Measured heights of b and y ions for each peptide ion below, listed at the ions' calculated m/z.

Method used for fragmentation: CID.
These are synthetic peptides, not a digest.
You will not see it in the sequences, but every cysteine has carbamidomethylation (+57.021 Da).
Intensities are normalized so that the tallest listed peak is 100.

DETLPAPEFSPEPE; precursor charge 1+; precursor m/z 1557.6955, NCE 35
[
471.209		2 [y_4]
558.241		4 [y_5]
705.309		2 [y_6]
853.394		2 [b_8]
931.404		53 [y_8]
1000.462		8 [b_9]
1002.441		2 [y_9]
1087.494		19 [b_10]
1099.494		100 [y_10]
1212.578		11 [y_11]
1313.626		24 [y_12]
1410.642		2 [b_13]
1442.669		1 [y_13]
]

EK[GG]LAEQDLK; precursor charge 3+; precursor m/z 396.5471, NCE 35
[
147.113		12 [y_1]
243.140		15 [b_3^2+]
252.145		19 [y_4^2+]
260.197		45 [y_2]
278.658		9 [b_4^2+]
316.666		37 [y_5^2+]
343.179		21 [b_5^2+]
352.185		52 [y_6^2+]
372.188		8 [b_2]
375.224		36 [y_3]
407.209		3 [b_6^2+]
408.727		11 [y_7^2+]
464.722		20 [b_7^2+]
485.272		10 [b_3]
503.282		100 [y_4]
521.264		3 [b_8^2+]
529.796		4 [y_8^2+]
556.309		4 [b_4]
632.325		78 [y_5]
685.352		6 [b_5]
703.362		13 [y_6]
]

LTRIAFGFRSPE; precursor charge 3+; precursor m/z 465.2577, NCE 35
[
148.060		3 [y_1]
215.139		15 [b_2]
245.113		13 [y_2]
278.184		13 [b_5^2+]
318.161		26 [y_5^2+]
332.145		13 [y_3]
346.672		77 [y_6^2+]
351.719		44 [b_6^2+]
371.240		13 [b_3]
380.229		18 [b_7^2+]
420.206		100 [y_7^2+]
453.763		49 [b_8^2+]
455.725		10 [y_8^2+]
484.324		8 [b_4]
488.246		26 [y_4]
531.814		26 [b_9^2+]
555.361		54 [b_5]
575.330		41 [b_10^2+]
590.317		38 [y_10^2+]
623.856		10 [b_11^2+]
635.315		46 [y_5]
640.841		31 [y_11^2+]
692.336		87 [y_6]
702.430		44 [b_6]
759.451		13 [b_7]
839.405		15 [y_7]
]

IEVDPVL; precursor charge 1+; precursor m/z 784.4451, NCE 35
[
243.134		4 [b_2]
328.223		62 [y_3]
342.202		1 [b_3]
443.250		24 [y_4]
457.229		18 [b_4]
542.318		14 [y_5]
554.282		16 [b_5]
653.350		100 [b_6]
671.361		7 [y_6]
]

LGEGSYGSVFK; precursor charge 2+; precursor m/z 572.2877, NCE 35
[
171.113		9 [b_2]
294.181		21 [y_2]
300.155		18 [b_3]
350.687		1 [y_6^2+]
357.177		7 [b_4]
393.250		9 [y_3]
394.203		3 [y_7^2+]
444.209		6 [b_5]
480.282		15 [y_4]
487.235		17 [y_9^2+]
515.746		4 [y_10^2+]
537.303		70 [y_5]
607.272		8 [b_6]
664.294		2 [b_7]
700.366		61 [y_6]
751.326		2 [b_8]
787.398		35 [y_7]
844.420		100 [y_8]
850.394		6 [b_9]
973.463		37 [y_9]
997.463		8 [b_10]
1030.484		52 [y_10]
]

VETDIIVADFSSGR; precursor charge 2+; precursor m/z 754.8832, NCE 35
[
229.118		4 [b_2]
232.140		4 [y_2]
319.172		17 [y_3]
330.166		5 [b_3]
370.172		3 [y_7^2+]
406.204		22 [y_4]
445.193		9 [b_4]
476.248		2 [y_9^2+]
553.273		27 [y_5]
558.277		41 [b_5]
590.304		2 [y_11^2+]
640.828		11 [y_12^2+]
668.300		69 [y_6]
671.361		64 [b_6]
705.349		4 [y_13^2+]
739.337		92 [y_7]
770.429		31 [b_7]
838.405		100 [y_8]
841.467		43 [b_8]
951.489		91 [y_9]
956.494		17 [b_9]
1064.573		10 [y_10]
1103.562		17 [b_10]
1179.600		5 [y_11]
1190.594		17 [b_11]
1277.626		7 [b_12]
1280.648		16 [y_12]
1334.647		3 [b_13]
]

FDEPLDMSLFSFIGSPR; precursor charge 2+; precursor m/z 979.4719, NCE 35
[
359.204		14 [y_3]
392.145		4 [b_3]
416.225		34 [y_4]
455.743		2 [y_8^2+]
489.198		1 [b_4]
529.309		21 [y_5]
602.282		6 [b_5]
676.378		25 [y_6]
717.309		15 [b_6]
763.410		69 [y_7]
783.903		100 [y_14^2+]
848.349		36 [b_7]
910.478		63 [y_8]
935.382		11 [b_8]
1023.562		27 [y_9]
1048.466		22 [b_9]
1110.594		59 [y_10]
1195.534		26 [b_10]
1241.635		38 [y_11]
1282.566		11 [b_11]
1356.662		24 [y_12]
1429.634		8 [b_12]
1469.746		4 [y_13]
1542.719		24 [b_13]
1566.798		17 [y_14]
1599.740		13 [b_14]
1686.772		11 [b_15]
1783.825		1 [b_16]
]

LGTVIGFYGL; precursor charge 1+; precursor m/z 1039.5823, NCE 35
[
352.187		3 [y_3]
371.229		3 [b_4]
484.313		11 [b_5]
499.255		6 [y_4]
556.277		14 [y_5]
669.361		54 [y_6]
688.403		26 [b_7]
768.429		14 [y_7]
851.466		63 [b_8]
869.477		9 [y_8]
908.488		100 [b_9]
926.498		54 [y_9]
]

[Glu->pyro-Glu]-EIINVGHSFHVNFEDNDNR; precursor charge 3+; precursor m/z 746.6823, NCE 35
[
289.162		25 [y_2]
338.207		4 [b_3]
404.189		1 [y_3]
452.250		10 [b_4]
512.210		3 [y_8^2+]
518.232		18 [y_4]
551.319		22 [b_5]
558.783		29 [b_10^2+]
561.744		4 [y_9^2+]
608.340		14 [b_6]
630.274		7 [y_10^2+]
633.259		16 [y_5]
665.339		35 [b_12^2+]
703.808		3 [y_11^2+]
738.873		5 [b_13^2+]
762.301		16 [y_6]
803.394		12 [b_14^2+]
815.853		11 [y_13^2+]
832.431		4 [b_8]
844.364		100 [y_14^2+]
860.908		20 [b_15^2+]
893.898		22 [y_15^2+]
909.370		22 [y_7]
917.929		2 [b_16^2+]
950.920		22 [y_16^2+]
975.442		70 [b_17^2+]
979.500		11 [b_9]
1007.462		5 [y_17^2+]
1023.413		42 [y_8]
1032.464		2 [b_18^2+]
1116.558		9 [b_10]
1122.481		13 [y_9]
1215.627		4 [b_11]
1259.540		3 [y_10]
1329.670		2 [b_12]
1406.608		2 [y_11]
]

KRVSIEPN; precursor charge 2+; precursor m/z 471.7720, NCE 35
[
230.114		62 [y_2]
285.203		3 [b_2]
357.219		5 [b_6^2+]
359.156		7 [y_3]
384.272		1 [b_3]
405.745		24 [b_7^2+]
472.240		2 [y_4]
584.388		9 [b_5]
658.341		3 [y_6]
713.430		100 [b_6]
810.483		4 [b_7]
814.442		1 [y_7]
]

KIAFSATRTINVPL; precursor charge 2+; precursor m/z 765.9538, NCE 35
[
229.155		7 [y_2]
328.223		2 [y_3]
460.292		1 [b_4]
536.311		1 [y_10^2+]
545.324		2 [b_10^2+]
602.346		12 [b_11^2+]
618.361		1 [b_6]
651.880		100 [b_12^2+]
700.406		6 [b_13^2+]
812.499		2 [y_7]
875.510		3 [b_8]
913.547		3 [y_8]
976.557		2 [b_9]
984.584		4 [y_9]
1071.616		6 [y_10]
1089.641		6 [b_10]
1203.684		5 [b_11]
1218.684		3 [y_11]
1289.721		7 [y_12]
1302.753		34 [b_12]
1402.805		2 [y_13]
]

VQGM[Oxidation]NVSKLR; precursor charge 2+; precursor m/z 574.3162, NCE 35
[
175.119		18 [y_1]
228.134		24 [b_2]
285.156		6 [b_3]
288.203		12 [y_2]
358.724		12 [y_6^2+]
416.298		41 [y_3]
460.753		94 [y_8^2+]
503.330		47 [y_4]
524.782		82 [y_9^2+]
546.234		18 [b_5]
602.398		12 [y_5]
645.302		12 [b_6]
716.441		18 [y_6]
732.334		18 [b_7]
860.429		6 [b_8]
863.477		6 [y_7]
920.498		100 [y_8]
973.514		18 [b_9]
]

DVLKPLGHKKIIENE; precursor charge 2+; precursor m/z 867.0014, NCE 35
[
262.103		3 [y_2]
328.187		9 [b_3]
391.146		3 [y_3]
456.282		4 [b_4]
494.801		3 [b_9^2+]
504.230		5 [y_4]
505.785		1 [y_8^2+]
534.296		4 [y_9^2+]
553.334		5 [b_5]
558.848		4 [b_10^2+]
590.838		3 [y_10^2+]
615.390		13 [b_11^2+]
617.314		6 [y_5]
639.364		21 [y_11^2+]
666.419		7 [b_6]
671.932		59 [b_12^2+]
703.412		48 [y_12^2+]
723.440		8 [b_7]
736.453		67 [b_13^2+]
745.409		29 [y_6]
759.954		30 [y_13^2+]
793.475		100 [b_14^2+]
809.488		86 [y_14^2+]
860.499		6 [b_8]
873.504		5 [y_7]
]

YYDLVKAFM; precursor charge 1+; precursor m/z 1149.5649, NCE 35
[
442.161		20 [b_3]
496.259		26 [y_4]
555.245		11 [b_4]
595.327		5 [y_5]
654.313		29 [b_5]
708.411		6 [y_6]
782.408		8 [b_6]
823.438		3 [y_7]
853.445		93 [b_7]
1000.514		100 [b_8]
]